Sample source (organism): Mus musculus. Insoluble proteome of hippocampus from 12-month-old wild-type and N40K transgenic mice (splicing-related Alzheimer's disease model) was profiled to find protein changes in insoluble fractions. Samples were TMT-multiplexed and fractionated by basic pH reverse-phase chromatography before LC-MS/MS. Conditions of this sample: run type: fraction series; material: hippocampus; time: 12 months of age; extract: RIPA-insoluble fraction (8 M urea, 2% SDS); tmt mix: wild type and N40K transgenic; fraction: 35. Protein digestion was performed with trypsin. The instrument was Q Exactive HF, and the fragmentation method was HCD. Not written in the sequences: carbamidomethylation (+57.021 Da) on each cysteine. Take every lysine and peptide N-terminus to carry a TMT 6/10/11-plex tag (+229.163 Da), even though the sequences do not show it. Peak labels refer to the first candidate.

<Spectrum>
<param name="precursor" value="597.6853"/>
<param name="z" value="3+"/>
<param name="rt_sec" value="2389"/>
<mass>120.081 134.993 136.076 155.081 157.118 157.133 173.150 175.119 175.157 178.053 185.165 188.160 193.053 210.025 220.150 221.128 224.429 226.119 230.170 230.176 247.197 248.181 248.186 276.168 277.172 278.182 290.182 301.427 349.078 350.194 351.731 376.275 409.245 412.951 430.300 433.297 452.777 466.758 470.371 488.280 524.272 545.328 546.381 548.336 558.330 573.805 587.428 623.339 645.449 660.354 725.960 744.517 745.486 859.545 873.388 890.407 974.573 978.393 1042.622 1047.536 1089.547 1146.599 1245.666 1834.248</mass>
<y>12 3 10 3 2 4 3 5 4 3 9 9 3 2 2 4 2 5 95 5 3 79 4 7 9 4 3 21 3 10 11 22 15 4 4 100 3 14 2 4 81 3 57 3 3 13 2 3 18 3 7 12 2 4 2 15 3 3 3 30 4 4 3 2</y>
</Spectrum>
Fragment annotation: 376.275 [y1]; 433.297 [y2]; 546.381 [y3]; 645.449 [y4]; 744.517 [y5]; 859.545 [y6]; 974.573 [y7]; 587.428 [b1]; 351.731 [b2++]; 409.245 [b3++]; 466.758 [b4++]; 1047.536 [b5]; 524.272 [b5++]; 1146.599 [b6]; 573.805 [b6++]; 1245.666 [b7]; 623.339 [b7++]; 230.170 [tag ion]
Sequence: KDDDDVVIGK (confidence 0.99)
Modifications: only the fixed ones; Elemental formula: C70[13C]12H138N15[15N]3O25; Monoisotopic mass: 1790.0394 Da; Mass error: -3.0 ppm; Share of listed intensity explained: 62%; Bonds covered: 9 of 9; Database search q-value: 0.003; Source protein: Actin-related protein 2/3 complex subunit 2 (Arpc2, Q9CVB6)